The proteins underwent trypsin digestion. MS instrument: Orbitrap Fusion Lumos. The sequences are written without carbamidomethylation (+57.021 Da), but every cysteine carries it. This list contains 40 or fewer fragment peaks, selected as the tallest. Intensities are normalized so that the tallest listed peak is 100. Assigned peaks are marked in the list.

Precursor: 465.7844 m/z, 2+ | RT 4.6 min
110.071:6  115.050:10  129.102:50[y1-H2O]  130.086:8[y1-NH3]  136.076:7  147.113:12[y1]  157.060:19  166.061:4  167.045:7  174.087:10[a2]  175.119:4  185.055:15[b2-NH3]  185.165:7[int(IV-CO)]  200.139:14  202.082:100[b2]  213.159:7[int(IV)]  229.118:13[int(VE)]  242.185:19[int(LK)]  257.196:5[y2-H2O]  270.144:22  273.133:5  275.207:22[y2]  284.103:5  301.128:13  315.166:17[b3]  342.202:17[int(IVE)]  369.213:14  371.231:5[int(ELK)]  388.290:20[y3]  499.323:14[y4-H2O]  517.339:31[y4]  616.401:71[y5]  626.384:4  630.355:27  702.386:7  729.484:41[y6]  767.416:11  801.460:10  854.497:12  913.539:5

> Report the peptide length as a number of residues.
It has 8 residues.

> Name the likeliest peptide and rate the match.
SNIVELKK, near certain

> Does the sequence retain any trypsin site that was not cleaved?
The sequence shows 1: after K7.

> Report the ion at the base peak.
The signal at m/z 202.082 is annotated b2: the first 2 residues (SN), charge 1+.